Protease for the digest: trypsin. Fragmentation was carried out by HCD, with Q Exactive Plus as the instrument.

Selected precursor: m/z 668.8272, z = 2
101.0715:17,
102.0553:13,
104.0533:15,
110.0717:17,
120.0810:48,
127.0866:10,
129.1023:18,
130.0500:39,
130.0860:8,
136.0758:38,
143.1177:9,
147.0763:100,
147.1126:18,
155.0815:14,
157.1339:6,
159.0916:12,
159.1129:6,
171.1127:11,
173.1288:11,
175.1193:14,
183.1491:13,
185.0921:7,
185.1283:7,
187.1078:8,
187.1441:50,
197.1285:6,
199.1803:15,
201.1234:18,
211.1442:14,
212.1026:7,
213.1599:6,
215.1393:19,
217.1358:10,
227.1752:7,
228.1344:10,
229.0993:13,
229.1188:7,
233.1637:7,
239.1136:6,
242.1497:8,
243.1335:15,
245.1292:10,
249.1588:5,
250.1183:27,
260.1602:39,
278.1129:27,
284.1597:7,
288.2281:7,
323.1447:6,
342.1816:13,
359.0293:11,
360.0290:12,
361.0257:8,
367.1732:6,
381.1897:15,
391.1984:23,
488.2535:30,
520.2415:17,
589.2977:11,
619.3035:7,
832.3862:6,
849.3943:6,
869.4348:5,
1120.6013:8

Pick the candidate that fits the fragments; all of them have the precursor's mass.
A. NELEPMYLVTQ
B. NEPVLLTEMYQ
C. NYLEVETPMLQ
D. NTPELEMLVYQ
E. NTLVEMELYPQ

NYLEVETPMLQ (C).

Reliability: 99%
Assignments:
101.0715 immonium Q
102.0553 immonium E
104.0533 immonium M
130.0500 y1-NH3
136.0758 immonium Y
147.0763 y1
201.1234 internal EV-CO
217.1358 internal ML-CO
229.0993 internal PM
229.1188 internal EV
242.1497 y2-H2O
243.1335 y2-NH3
245.1292 internal ML
250.1183 a2
260.1602 y2
278.1129 b2
342.1816 internal PML
391.1984 b3
488.2535 y4
520.2415 b4
589.2977 y5
619.3035 b5
832.3862 b7-NH3
849.3943 b7